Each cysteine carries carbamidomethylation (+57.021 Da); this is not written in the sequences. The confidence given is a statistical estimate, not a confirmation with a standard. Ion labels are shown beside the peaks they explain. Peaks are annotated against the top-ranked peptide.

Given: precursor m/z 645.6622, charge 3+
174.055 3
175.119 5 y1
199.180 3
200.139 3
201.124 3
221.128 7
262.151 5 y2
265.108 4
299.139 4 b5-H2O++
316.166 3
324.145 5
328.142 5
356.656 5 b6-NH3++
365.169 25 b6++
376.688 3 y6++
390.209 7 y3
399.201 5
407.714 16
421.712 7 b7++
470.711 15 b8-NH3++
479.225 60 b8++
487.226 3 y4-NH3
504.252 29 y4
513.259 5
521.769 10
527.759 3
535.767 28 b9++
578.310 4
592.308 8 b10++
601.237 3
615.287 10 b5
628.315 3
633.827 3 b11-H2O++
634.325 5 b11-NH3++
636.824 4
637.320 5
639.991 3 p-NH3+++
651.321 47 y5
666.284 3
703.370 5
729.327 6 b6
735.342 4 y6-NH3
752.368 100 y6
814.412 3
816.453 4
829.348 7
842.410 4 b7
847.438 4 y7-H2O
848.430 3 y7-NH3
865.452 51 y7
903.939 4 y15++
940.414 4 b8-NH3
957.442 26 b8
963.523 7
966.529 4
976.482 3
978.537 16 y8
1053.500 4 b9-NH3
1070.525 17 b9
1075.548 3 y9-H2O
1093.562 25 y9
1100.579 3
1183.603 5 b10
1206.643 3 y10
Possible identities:
1. KYEGHNIDILTFNQSR [secure]
Elemental formula: C85H131N25O27 | Theoretical neutral mass: 1933.9646 Da | Precursor mass error: +0.1 ppm | Explained intensity: 81% | Bonds covered: 12 of 15 | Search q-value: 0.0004 | Neutral mass: 1933.965 Da

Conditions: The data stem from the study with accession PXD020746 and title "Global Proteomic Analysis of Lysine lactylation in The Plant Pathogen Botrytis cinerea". Mycelia grown in YEPD, lysed in urea buffer, TCA/acetone precipitated, trypsin digested, high-pH reverse-phase fractionated, anti-lactyllysine immunoaffinity enriched; nanoLC C18 reversed-phase, Q Exactive Orbitrap data-dependent MS/MS. Sample details: organism: Botrytis cinerea; strain: B05.10; material: mycelium; genotype: wild type; medium: YEPD; extract: anti-lactyllysine enriched tryptic peptides. The proteins were cleaved with trypsin. Instrument and fragmentation method: Q Exactive HF, HCD.